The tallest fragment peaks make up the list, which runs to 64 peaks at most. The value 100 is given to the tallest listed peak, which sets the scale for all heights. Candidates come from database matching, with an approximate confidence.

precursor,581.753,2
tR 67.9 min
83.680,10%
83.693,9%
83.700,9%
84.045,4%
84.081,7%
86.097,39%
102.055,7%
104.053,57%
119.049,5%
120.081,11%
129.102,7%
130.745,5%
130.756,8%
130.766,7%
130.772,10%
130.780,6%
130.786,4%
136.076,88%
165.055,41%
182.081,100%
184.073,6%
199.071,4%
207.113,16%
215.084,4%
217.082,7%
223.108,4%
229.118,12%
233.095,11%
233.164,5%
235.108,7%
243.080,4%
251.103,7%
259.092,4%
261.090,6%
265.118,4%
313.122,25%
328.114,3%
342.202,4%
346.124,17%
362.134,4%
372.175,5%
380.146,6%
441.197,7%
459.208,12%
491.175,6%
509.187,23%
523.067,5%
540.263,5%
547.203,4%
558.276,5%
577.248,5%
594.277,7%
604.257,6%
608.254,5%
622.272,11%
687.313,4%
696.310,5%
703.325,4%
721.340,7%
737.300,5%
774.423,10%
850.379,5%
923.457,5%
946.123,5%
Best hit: YSEEIVEMY
ID confidence: 99%
Chemical formula: C52H75N9O19S
Calculated mass: 1161.4900 Da
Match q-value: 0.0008
Protein: Myosin-9 (MYH9, P35579)
Position in protein: 130-138
Species: Homo sapiens
Observed mass: 1161.491 Da
Peak assignments: y1 (182.081), y2 (313.122), b2 (251.103), b3 (380.146), b4 (509.187), b5 (622.272), b6 (721.340), b7 (850.379), b2-H2O (233.095), b3-H2O (362.134), b4-H2O (491.175), b5-H2O (604.257), b6-H2O (703.325), a2 (223.108), a5 (594.277), int. SE-H2O (199.071), int. SE (217.082), int. VE (229.118), int. EM-H2O (243.080), int. EE (259.092), int. EM (261.090), int. SEE-H2O (328.114), int. EIV (342.202), int. SEE (346.124), int. EEI (372.175), int. SEEI (459.208), immonium E-H2O (84.045), immonium L/I (86.097), immonium E (102.055), immonium M (104.053), immonium Y (136.076)

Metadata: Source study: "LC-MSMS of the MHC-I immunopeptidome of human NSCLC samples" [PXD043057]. In terms of species, the sample is from Homo sapiens. Sample conditions: material: lung tumor tissue; clinical group: non-small cell lung carcinoma; extract: MHC class I immunoprecipitation (W6/32), eluted peptides. Was there a digestion step? No, the peptides were measured without protease treatment. Instrument of acquisition: orbitrap.